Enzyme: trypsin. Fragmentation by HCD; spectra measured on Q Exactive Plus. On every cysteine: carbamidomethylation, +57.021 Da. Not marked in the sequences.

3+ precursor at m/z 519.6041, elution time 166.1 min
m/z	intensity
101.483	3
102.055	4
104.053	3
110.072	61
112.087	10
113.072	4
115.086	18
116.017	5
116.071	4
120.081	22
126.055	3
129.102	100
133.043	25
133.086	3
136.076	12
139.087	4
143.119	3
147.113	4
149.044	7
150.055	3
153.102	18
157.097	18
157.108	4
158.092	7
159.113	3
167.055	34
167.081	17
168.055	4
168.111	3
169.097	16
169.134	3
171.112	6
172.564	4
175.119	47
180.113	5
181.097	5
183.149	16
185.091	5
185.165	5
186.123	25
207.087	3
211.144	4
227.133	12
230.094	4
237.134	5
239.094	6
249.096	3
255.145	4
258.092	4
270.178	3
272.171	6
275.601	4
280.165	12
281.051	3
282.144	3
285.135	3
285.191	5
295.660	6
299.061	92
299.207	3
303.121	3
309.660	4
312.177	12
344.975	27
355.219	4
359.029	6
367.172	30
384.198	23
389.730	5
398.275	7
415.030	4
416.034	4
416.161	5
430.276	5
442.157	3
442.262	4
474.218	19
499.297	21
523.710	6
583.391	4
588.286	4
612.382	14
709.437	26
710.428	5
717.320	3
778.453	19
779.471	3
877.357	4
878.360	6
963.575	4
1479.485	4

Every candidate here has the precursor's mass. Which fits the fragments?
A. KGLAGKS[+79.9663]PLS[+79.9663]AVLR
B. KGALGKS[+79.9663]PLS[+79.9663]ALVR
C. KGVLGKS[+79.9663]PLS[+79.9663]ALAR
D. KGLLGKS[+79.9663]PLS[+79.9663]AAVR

Answer: C

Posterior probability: 0.99
Ions assigned: y1+ at 175.119, y4+ at 430.276, b2+ at 186.123, b3+ at 285.191, b4+ at 398.275, b6+ at 583.391, y1-H2O+ at 157.108, y1-NH3+ at 158.092, y5-H3PO4+ at 499.297, y6-H3PO4+ at 612.382, y7-H3PO4+ at 709.437, y7-H3PO4++ at 355.219, b2-H2O+ at 168.111, b2-NH3+ at 169.097, imm(R-NH3) at 112.087